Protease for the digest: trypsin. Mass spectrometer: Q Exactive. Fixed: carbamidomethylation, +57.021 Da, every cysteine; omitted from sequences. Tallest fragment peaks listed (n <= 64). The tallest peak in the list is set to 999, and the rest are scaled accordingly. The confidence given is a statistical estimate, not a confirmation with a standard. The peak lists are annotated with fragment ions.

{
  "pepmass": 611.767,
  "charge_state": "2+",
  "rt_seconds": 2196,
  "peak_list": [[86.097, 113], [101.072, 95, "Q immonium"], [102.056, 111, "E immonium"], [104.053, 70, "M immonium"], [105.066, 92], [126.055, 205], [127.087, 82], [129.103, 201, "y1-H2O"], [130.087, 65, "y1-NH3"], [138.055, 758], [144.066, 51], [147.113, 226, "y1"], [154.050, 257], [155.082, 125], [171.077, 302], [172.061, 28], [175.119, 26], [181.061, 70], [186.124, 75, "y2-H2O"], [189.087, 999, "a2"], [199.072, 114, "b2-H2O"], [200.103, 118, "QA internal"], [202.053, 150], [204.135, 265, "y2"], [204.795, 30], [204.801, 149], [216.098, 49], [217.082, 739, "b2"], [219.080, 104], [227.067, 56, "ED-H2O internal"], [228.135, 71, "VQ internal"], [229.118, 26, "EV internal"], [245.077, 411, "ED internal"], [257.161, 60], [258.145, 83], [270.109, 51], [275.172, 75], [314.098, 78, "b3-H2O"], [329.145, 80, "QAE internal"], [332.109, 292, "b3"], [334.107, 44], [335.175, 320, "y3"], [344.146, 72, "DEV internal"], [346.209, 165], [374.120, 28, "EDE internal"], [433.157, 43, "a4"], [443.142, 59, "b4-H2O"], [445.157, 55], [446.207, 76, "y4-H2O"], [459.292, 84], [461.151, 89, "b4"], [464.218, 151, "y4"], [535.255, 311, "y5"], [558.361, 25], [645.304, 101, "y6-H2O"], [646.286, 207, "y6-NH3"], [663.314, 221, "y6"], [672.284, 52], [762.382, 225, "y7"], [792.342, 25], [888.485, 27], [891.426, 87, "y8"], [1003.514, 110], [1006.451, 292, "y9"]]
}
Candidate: SEDEVQAEMGK
Confidence in the match: secure
Chemical formula: C48H79N13O22S
Matched intensity: 65%
Cleavages seen: 9 of 10
Measured neutral mass: 1221.519 Da
Residues whose order the peaks leave open: S1-E2